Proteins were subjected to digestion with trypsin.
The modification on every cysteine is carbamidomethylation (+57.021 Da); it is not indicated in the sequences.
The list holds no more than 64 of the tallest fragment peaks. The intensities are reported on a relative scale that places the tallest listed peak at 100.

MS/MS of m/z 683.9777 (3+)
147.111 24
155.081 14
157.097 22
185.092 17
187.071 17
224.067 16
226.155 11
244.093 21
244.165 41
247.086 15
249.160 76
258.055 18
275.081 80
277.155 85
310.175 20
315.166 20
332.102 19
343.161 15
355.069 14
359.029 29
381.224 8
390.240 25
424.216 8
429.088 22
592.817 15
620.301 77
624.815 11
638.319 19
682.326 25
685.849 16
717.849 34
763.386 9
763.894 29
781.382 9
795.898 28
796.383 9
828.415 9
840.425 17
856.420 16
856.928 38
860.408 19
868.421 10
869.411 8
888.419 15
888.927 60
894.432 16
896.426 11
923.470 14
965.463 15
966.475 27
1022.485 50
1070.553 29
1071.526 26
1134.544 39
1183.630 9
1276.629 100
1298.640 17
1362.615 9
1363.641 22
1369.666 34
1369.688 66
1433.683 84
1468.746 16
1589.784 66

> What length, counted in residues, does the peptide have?
Peptide length = 17 residues.

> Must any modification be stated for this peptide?
Yes; oxidation on M11.

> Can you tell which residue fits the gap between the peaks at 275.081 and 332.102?
The residue mass of glycine (G) is 57.021, which matches the gap of 57.021.

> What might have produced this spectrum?
NCGEGVADIFM(ox)RPYNYK
Confidence: 0.99

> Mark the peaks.
y1 147.111; y2 310.175; y3 424.216; y6 840.425; y8 1134.544; y11 1433.683; y13 1589.784; y15++ 888.419; b2 275.081; b3 332.102; y7-CH4SO 923.470; y11-CH4SO 1369.688; y12-CH4SO 1468.746; y15-CH4SO++ 856.420; b2-NH3 258.055; a2 247.086; int(GEG) 244.093; int(GEGV) 343.161
Probably mixed in: YLLLSPSPGVGPSGEDVHPK, charge 3, m/z 683.69; its peaks: y2 244.165; b2 277.155; y3 381.224; b3 390.240; y7 781.382; y9 965.463; y10 1022.485